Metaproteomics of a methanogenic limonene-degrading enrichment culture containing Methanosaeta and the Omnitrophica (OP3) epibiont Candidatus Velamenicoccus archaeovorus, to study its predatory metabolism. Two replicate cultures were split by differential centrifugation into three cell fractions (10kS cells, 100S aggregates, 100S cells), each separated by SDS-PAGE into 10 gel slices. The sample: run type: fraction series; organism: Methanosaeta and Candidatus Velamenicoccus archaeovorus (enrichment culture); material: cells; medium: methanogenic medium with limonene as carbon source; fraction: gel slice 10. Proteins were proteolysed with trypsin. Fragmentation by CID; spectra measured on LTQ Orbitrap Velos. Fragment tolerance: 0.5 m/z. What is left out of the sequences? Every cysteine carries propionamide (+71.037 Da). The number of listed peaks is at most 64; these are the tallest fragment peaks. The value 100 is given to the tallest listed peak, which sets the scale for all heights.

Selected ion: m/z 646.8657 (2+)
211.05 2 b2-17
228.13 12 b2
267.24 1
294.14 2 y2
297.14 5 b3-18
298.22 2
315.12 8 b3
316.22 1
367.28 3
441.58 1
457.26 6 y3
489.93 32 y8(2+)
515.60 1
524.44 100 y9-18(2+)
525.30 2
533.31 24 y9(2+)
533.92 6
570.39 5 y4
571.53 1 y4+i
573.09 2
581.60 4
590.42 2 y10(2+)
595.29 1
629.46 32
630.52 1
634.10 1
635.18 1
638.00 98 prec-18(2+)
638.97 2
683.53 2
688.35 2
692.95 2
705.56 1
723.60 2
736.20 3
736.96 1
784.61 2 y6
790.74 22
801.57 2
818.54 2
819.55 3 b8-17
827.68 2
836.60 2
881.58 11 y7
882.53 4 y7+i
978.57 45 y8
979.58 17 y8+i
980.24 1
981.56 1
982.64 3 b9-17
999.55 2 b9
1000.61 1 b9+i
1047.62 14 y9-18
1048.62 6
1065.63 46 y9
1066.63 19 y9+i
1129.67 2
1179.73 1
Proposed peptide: LNSPPTILYFK
How sure: high
Modified residues: none
Chemical formula: C63H97N13O16
Mass error: -0.6 ppm
Cleavages seen: 8 of 10
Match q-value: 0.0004
Measured neutral mass: 1291.717 Da
Residues whose order the peaks leave open: T6-I7, F10-K11